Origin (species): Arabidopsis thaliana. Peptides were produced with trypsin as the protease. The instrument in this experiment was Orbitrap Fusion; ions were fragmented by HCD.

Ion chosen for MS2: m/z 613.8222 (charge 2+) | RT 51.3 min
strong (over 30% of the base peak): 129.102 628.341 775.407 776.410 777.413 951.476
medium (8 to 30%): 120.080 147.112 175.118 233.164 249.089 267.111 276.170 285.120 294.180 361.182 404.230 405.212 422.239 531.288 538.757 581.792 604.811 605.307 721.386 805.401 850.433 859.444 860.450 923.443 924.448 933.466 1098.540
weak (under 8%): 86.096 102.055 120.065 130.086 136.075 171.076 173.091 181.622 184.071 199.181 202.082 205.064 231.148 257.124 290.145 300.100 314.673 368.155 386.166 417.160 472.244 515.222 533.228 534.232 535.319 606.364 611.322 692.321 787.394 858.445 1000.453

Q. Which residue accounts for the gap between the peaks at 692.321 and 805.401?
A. A gap of 113.080 fits leucine or isoleucine (L/I), residue mass 113.084.

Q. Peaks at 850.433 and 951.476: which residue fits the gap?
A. A difference of 101.043 is observed; it matches threonine (T), residue mass 101.048.

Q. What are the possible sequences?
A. KFTEDAIQFK, probability 0.99

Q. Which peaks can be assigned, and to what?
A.
y1	147.112
y2	294.180
y3	422.239
y4	535.319
y5	606.364
y6	721.386
y7	850.433
y8	951.476
y9	1098.540
b2	276.170
b6	692.321
b7	805.401
b8	933.466
y1-H2O	129.102
y1-NH3	130.086
y3-H2O	404.230
y3-NH3	405.212
b7-H2O	787.394
a7	777.413
p-H2O++	604.811
p-NH3++	605.307
int(TEDA)	417.160
immonium L/I	86.096
immonium E	102.055
immonium F	120.080